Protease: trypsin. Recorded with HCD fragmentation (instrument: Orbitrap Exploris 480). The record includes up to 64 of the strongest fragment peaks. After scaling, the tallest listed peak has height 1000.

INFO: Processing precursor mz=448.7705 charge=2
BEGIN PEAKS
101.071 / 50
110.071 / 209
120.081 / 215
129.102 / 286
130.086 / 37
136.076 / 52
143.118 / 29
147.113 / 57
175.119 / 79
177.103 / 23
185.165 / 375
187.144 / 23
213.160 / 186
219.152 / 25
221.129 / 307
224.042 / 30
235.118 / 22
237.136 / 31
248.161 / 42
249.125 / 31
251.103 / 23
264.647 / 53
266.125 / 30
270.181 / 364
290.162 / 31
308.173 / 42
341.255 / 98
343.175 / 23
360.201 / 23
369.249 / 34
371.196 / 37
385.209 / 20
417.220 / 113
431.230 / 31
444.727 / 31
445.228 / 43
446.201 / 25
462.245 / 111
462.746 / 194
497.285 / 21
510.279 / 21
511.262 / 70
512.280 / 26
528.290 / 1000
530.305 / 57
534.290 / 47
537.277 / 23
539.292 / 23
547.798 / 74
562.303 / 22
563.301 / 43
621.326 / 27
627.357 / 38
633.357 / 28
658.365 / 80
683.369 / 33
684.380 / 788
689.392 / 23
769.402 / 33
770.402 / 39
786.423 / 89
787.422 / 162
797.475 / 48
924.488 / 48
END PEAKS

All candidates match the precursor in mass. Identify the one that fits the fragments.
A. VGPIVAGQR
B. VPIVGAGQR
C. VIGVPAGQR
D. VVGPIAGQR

Option C, VIGVPAGQR.

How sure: 99%
Marked peaks: [(101.071, "imm(Q)"), (175.119, "y1"), (185.165, "a2"), (213.160, "b2"), (264.647, "y5²⁺"), (270.181, "b3"), (341.255, "a4"), (343.175, "y3-NH3"), (360.201, "y3"), (369.249, "b4"), (511.262, "y5-NH3"), (528.290, "y5"), (627.357, "y6"), (684.380, "y7")]
Another precursor seems to contribute: TFAVHQQLGGQR (3+), giving b2 249.125, y4 417.220, y5 530.305, y6 658.365, y7 786.423